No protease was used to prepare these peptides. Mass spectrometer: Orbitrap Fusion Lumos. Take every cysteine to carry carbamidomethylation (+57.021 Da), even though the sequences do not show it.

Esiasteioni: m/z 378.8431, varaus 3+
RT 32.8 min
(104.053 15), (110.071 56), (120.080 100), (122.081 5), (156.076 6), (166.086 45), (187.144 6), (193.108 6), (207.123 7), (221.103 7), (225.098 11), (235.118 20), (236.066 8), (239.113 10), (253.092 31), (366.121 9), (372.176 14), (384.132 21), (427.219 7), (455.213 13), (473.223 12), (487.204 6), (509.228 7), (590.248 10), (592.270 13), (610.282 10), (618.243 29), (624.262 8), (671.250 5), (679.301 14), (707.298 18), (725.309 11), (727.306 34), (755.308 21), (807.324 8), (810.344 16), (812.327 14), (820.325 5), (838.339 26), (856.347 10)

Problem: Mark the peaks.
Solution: 104.053 [Imm-M] | 110.071 [Imm-H] | 120.080 [Imm-F] | 166.086 [y1] | 207.123 [int. HP-28] | 221.103 [int. HT-18] | 225.098 [int. DH-28] | 235.118 [int. HP] | 239.113 [int. HT] | 253.092 [int. DH] | 366.121 [b3-18] | 372.176 [int. HPH] | 384.132 [b3] | 473.223 [int. PHHT] | 487.204 [int. DHPH] | 590.248 [a5] | 618.243 [b5] | 727.306 [a6] | 755.308 [b6] | 838.339 [b7-18] | 856.347 [b7]

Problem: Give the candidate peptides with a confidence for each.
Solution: MDHPHHTLF 0.99

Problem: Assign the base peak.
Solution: The ion Imm-F gives the peak at m/z 120.080; it corresponds to the immonium ion of phenylalanine.

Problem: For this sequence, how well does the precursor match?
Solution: The calculated m/z comes out at 378.8432, for an error of -0.2 ppm.